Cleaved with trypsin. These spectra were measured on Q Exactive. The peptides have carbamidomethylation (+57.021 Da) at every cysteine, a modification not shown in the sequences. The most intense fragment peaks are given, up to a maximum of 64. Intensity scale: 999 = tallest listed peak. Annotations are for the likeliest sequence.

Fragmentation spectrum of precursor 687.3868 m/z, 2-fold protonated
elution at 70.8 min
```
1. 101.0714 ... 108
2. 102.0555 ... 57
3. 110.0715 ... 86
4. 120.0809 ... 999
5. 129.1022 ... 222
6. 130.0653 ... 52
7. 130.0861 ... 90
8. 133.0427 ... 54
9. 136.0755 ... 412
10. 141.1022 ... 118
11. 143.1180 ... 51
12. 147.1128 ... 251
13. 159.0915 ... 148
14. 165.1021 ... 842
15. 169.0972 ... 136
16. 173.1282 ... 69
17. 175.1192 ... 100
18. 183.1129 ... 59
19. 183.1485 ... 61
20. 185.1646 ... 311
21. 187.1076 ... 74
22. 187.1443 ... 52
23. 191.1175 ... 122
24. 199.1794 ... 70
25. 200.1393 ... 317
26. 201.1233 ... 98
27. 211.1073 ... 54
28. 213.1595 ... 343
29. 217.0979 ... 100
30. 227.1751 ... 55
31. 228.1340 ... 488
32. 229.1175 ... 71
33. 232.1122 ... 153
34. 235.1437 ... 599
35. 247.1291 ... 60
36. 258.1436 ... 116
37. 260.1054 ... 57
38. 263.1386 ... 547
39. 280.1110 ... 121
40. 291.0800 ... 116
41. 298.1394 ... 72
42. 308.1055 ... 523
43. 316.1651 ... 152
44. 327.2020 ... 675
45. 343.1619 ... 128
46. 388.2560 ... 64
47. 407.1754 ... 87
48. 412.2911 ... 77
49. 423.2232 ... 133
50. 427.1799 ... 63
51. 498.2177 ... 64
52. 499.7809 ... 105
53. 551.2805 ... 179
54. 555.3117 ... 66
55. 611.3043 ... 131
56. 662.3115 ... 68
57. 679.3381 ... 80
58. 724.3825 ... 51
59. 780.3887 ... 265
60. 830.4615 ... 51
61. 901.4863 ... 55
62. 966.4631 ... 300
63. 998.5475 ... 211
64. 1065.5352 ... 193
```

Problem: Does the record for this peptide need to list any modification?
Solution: No, there is none to report.

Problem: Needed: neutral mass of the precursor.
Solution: That works out to 1372.759 Da: (m/z − 1.00728) × 2.

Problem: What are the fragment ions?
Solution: 147.11 (y1); 388.26 (y3); 830.46 (y7); 998.55 (y9); 499.78 (y9++); 263.14 (b2); 129.10 (y1-H2O); 130.09 (y1-NH3); 258.14 (y2-NH3); 235.14 (a2); 298.14 (int(PAE)); 427.18 (int(PAEE)); 498.22 (int(PAEEA)); 611.30 (int(PAEEAL)); 101.07 (imm(Q)); 102.06 (imm(E)); 136.08 (imm(Y))

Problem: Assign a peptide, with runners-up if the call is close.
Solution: YVIPAEEALLQK (prob. 99%)
Probable co-eluting peptide: FCVWTQGAFEK, charge 2, m/z 686.82; its peaks: 308.11 (b2); 407.18 (b3); 423.22 (y3); 551.28 (y5); 679.34 (y6); 780.39 (y7); 966.46 (y8); 1065.54 (y9)